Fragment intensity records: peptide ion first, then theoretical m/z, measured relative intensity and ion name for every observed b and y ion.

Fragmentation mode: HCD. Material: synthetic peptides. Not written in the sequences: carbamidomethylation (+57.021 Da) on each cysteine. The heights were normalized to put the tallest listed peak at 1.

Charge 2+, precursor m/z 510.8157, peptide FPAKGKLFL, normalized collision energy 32
132.102	0.13 [y1]
245.128	0.17 [b2]
279.170	0.22 [y2]
289.189	0.03 [y5 2+]
315.192	0.02 [b6 2+]
316.166	0.03 [b3]
353.237	0.02 [y6 2+]
371.734	0.41 [b7 2+]
388.755	0.06 [y7 2+]
437.281	1.00 [y8 2+]
444.261	0.04 [b4]
445.268	0.09 [b8 2+]
520.349	0.02 [y4]
577.371	0.20 [y5]
629.377	0.06 [b6]
705.466	0.26 [y6]
742.461	0.26 [b7]
776.503	0.33 [y7]
873.556	0.15 [y8]
889.529	0.02 [b8]

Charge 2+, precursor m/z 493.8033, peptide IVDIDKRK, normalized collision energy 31
147.113	0.20 [y1]
213.160	0.30 [b2]
303.214	0.07 [y2]
328.187	0.17 [b3]
330.214	0.06 [y5 2+]
387.727	0.39 [y6 2+]
431.309	0.28 [y3]
437.261	0.52 [y7 2+]
546.336	0.16 [y4]
659.420	0.17 [y5]
774.447	1.00 [y6]
873.515	0.18 [y7]

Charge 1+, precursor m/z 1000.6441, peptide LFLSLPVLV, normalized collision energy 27
231.170	0.09 [y2]
261.160	0.10 [b2]
374.244	0.07 [b3]
427.292	1.00 [y4]
461.276	0.22 [b4]
540.376	0.07 [y5]
574.360	0.16 [b5]
627.408	0.03 [y6]
671.413	0.03 [b6]
770.481	0.08 [b7]
883.565	0.04 [b8]

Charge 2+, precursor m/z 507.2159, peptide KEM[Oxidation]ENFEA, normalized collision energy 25
219.098	0.11 [y2]
324.637	0.10 [b5 2+]
366.166	0.03 [y3]
398.171	0.15 [b6 2+]
405.180	0.07 [b3]
462.692	0.07 [b7 2+]
534.223	0.07 [b4]
648.266	0.46 [b5]
795.334	1.00 [b6]
924.377	0.36 [b7]

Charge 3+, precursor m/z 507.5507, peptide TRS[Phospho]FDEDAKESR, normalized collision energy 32
175.119	0.07 [y1]
258.156	0.08 [b2]
260.148	0.24 [y4 2+]
262.151	0.35 [y2]
295.666	1.00 [y5 2+]
344.129	0.03 [b5 2+]
353.180	0.19 [y6 2+]
391.194	0.91 [y3]
417.701	0.25 [y7 2+]
425.154	0.04 [b3]
466.163	0.03 [b7 2+]
519.289	0.41 [y4]
548.749	0.04 [y9 2+]
590.326	0.23 [y5]
630.251	0.02 [b10 2+]
687.250	0.30 [b5]
705.353	0.16 [y6]
816.292	0.10 [b6]
931.319	0.32 [b7]
1002.356	0.07 [b8]

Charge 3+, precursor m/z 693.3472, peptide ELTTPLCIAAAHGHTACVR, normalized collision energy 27
175.119	0.06 [y1]
243.134	0.13 [b2]
344.182	0.04 [b3]
372.185	0.02 [y6 2+]
445.229	0.02 [b4]
469.225	0.02 [y8 2+]
505.255	0.02 [y4]
540.262	0.03 [y10 2+]
575.780	0.06 [y11 2+]
606.303	0.02 [y5]
632.322	0.08 [y12 2+]
712.338	0.16 [y13 2+]
768.880	0.07 [y14 2+]
800.383	0.06 [y7]
815.397	0.02 [b7]
817.406	1.00 [y15 2+]
867.930	0.19 [y16 2+]
902.927	0.04 [b17 2+]
918.454	0.31 [y17 2+]
937.442	0.06 [y8]
1008.479	0.03 [y9]
1079.516	0.04 [y10]
1150.553	0.04 [y11]
1263.637	0.02 [y12]

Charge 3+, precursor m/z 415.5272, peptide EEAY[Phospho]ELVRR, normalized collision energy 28
175.119	0.12 [y1]
215.648	0.02 [y3 2+]
259.092	0.01 [b2]
272.190	0.12 [y4 2+]
331.220	0.03 [y2]
336.711	0.18 [y5 2+]
430.288	0.03 [y3]
458.226	0.43 [y6 2+]
493.745	1.00 [y7 2+]
558.266	0.03 [y8 2+]

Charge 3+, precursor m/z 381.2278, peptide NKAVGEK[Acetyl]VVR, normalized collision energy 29
175.119	0.38 [y1]
243.145	0.14 [b2]
272.184	0.14 [y4 2+]
274.187	0.62 [y2]
300.161	0.06 [b6 2+]
314.182	0.18 [b3]
373.256	1.00 [y3]
413.251	0.21 [b4]
470.272	0.09 [b5]
514.317	0.02 [y9 2+]
543.361	0.41 [y4]
599.315	0.12 [b6]
672.404	0.05 [y5]
729.425	0.14 [y6]
769.420	0.02 [b7]
828.494	0.06 [y7]
899.531	0.02 [y8]